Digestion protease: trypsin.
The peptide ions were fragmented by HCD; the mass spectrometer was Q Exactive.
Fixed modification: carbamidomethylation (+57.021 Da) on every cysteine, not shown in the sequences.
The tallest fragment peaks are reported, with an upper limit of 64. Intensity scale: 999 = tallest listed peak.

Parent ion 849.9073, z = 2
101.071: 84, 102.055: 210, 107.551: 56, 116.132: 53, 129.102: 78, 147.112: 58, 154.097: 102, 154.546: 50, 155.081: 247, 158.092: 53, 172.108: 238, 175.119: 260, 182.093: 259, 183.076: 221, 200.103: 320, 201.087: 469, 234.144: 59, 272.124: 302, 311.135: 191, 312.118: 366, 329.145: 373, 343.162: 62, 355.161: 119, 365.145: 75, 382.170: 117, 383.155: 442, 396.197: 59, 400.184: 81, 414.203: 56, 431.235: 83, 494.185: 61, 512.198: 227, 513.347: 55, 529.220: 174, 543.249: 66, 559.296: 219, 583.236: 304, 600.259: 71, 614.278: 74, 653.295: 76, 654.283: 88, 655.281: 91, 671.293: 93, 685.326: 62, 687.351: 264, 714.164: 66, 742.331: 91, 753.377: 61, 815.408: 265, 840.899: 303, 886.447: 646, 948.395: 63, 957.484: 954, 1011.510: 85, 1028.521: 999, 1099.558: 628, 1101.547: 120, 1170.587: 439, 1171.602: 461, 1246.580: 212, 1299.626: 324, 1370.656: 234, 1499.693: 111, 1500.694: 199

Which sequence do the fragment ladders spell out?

The 2+ precursor at m/z 849.9073 corresponds to a neutral mass of 1697.800 Da.

y ladder, starting at 19.018 for water plus a proton, read from the C-terminus:
y1 175.119: +156.101 = R
y3 431.235: +256.116 = perhaps Q + Q
y4 559.296: +128.061 = Q
y5 687.351: +128.055 = Q
y6 815.408: +128.057 = Q
y7 886.447: +71.039 = A
y8 957.484: +71.037 = A
y9 1028.521: +71.037 = A
y10 1099.558: +71.037 = A
y11 1170.587: +71.029 = A
y12 1299.626: +129.039 = E
y13 1370.656: +71.030 = A
y14 1499.693: +129.037 = E
Difference between MH+ and the last y ion: 199.11 = possibly A + K, or A + Q (order not shown)

The b series is read from the N-terminus and starts from a proton (1.007):
b2 200.103: +199.096 = possibly A + Q (order not shown)
b3 329.145: +129.042 = E
b4 400.184: +71.039 = A
b5 529.220: +129.036 = E
b6 600.259: +71.039 = A
b7 671.293: +71.034 = A
b8 742.331: +71.038 = A

From these steps alone: [199.096]EAEAAAAAQQQ[256.116]R.

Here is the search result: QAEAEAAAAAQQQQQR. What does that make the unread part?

- QA: calculated 199.096, observed 199.096
- QQ: calculated 256.117, observed 256.116
Total: 1697.808 Da calculated, 1697.800 Da from the precursor.

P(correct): 0.99
Annotated peaks:
y1 175.119
y3 431.235
y4 559.296
y5 687.351
y6 815.408
y7 886.447
y8 957.484
y9 1028.521
y10 1099.558
y11 1170.587
y12 1299.626
y13 1370.656
y14 1499.693
b2 200.103
b3 329.145
b4 400.184
b5 529.220
b6 600.259
b7 671.293
b8 742.331
y1-NH3 158.092
y3-NH3 414.203
y9-NH3 1011.510
b2-H2O 182.093
b2-NH3 183.076
b3-H2O 311.135
b3-NH3 312.118
b4-H2O 382.170
b4-NH3 383.155
b5-NH3 512.198
b6-NH3 583.236
b7-H2O 653.295
b7-NH3 654.283
a1 101.071
a2 172.108
precursor-H2O²⁺ 840.899
int AE 201.087
int AEA 272.124
int AEAA 343.162
immonium E 102.055
y14+i 1500.694